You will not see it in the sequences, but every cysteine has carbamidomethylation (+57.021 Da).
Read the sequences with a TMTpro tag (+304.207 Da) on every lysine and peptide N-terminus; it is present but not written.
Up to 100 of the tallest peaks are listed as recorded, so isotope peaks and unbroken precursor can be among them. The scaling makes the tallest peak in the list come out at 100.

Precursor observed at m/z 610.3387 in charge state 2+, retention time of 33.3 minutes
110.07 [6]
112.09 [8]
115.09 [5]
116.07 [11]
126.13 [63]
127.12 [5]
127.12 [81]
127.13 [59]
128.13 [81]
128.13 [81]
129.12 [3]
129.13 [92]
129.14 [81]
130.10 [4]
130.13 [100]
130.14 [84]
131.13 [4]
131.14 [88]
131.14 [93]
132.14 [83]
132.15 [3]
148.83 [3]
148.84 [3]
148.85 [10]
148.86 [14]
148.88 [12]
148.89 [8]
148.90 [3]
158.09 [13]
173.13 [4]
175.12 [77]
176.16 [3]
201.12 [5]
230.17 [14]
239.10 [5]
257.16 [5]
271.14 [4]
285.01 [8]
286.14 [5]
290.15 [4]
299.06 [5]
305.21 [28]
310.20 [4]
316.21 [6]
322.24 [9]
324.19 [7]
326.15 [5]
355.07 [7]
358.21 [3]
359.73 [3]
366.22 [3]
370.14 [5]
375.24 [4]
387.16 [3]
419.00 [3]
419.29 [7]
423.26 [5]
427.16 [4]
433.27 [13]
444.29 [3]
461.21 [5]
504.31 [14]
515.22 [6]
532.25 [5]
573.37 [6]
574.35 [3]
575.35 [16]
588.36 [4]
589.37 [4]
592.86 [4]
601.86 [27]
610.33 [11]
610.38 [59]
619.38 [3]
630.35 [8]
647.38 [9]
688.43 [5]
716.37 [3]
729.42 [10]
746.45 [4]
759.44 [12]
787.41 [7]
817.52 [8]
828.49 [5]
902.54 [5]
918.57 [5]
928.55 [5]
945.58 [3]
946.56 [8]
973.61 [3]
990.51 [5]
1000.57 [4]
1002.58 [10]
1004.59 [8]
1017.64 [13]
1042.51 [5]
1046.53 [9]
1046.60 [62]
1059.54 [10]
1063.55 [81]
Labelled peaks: 130.13 -> tag reporter; 131.14 -> tag reporter; 129.13 -> tag reporter; 131.14 -> tag reporter; 130.14 -> tag reporter; 132.14 -> tag reporter; 127.12 -> tag reporter; 129.14 -> tag reporter; 128.13 -> tag reporter; 128.13 -> tag reporter; 175.12 -> y1; 126.13 -> tag reporter; 127.13 -> tag reporter; 305.21 -> intact tag; 575.35 -> b3; 504.31 -> b2; 158.09 -> y1-NH3; 433.27 -> b1; 112.09 -> imm R-NH3; 787.41 -> y8; 515.22 -> y5-NH3; 461.21 -> y4; 532.25 -> y5; 688.43 -> b4; 127.12 -> tag reporter; 290.15 -> y2; 131.13 -> tag reporter; 132.15 -> tag reporter; 387.16 -> y3-NH3; 716.37 -> y7
Putative peptide: QAALAGNDR (confidence 0.99)
Mods: only the fixed ones | Molecular formula: C44[13C]7H87N15[15N]2O17 | Source protein: Golgi membrane protein 1 (Golm1, Q91XA2) | Species: Mus musculus | Residues the ladder does not order: G6-N7

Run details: The sample material stems from Mus musculus. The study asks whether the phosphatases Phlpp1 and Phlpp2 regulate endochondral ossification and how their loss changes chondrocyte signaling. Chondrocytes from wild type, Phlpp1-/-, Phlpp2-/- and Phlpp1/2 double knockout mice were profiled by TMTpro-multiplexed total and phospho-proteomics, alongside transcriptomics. Peptides were generated by digestion with trypsin. Measurements were performed with Orbitrap Fusion Lumos as the instrument.